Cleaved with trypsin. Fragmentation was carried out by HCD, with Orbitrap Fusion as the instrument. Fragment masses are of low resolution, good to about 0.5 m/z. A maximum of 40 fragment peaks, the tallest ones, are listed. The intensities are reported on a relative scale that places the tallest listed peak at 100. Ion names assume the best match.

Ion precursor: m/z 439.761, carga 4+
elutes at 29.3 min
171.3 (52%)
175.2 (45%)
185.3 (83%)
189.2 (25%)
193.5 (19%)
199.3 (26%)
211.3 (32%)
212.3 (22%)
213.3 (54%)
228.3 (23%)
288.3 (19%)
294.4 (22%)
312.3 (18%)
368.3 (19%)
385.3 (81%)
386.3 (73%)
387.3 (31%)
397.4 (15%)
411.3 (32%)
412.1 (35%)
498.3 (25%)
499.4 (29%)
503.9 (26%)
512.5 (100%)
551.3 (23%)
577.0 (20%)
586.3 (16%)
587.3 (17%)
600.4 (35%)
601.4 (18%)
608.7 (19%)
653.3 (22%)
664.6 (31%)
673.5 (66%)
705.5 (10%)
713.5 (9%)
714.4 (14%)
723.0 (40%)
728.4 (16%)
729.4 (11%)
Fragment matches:
397.4 y3 +HLK
199.3 y3++
551.3 y9++
608.7 y10++ +D
673.5 y11++ +E
723.0 y12++ +V
213.3 b2 +VL
312.3 b3 +V
411.3 b4 +V
385.3 b7++ +EDN
185.3 a2
What it could be:
- VLVVEDNALLRHHLK (prob. 99%)
Theoretical neutral mass: 1755.0155 Da
Share of listed intensity explained: 36%
Bonds covered: 7 of 14
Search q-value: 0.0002
Measured neutral mass: 1755.015 Da